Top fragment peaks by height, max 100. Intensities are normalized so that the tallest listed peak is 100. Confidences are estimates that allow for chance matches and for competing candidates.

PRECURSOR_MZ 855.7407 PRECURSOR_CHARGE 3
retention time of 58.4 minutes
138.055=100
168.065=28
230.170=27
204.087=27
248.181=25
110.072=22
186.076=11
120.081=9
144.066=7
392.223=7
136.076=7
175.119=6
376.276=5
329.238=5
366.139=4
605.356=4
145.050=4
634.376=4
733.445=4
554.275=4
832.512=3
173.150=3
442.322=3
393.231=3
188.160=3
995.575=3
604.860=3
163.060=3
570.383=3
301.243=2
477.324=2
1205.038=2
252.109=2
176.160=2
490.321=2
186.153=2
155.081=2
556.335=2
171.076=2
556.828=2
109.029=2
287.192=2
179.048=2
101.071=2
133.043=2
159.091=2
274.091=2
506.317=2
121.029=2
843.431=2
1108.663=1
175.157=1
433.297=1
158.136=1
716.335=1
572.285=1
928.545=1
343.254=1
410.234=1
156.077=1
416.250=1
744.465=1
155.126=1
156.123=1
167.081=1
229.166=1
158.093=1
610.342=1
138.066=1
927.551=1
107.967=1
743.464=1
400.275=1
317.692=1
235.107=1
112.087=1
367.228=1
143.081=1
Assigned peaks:
whole tag 230.170
imm H 110.072
imm F 120.081
y1 175.119
imm Q 101.071
imm C(cam) 133.043
imm W 159.091
b5 843.431
b1 416.250
y1-NH3 158.093
y5 610.342
imm R-NH3 112.087
Assignment: [TMT6plex]-WQQGNIFSC[Carbamidomethyl]SVMHEALHNR + a sodium ion in place of a proton (+21.982 Da) (site open) - 0.40
Neutral mass: 2564.200 Da

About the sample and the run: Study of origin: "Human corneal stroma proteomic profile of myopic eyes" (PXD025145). Material from Homo sapiens was analysed. Lenticule stroma pooled, SDT lysis, FASP trypsin digestion, TMT labelling (6 channels), high-pH reversed-phase fractionation; nano-LC C18, Q Exactive positive mode, data-dependent top-10 HCD. Recorded for this sample: run type: fraction series; material: corneal stroma tissue (surgical lenticule); clinical group: myopia; tmt channels: low myopia (3 pools) and high myopia (3 pools); fraction: fraction 14. Protease used: trypsin. The spectra come from Q Exactive, and fragmentation was by HCD.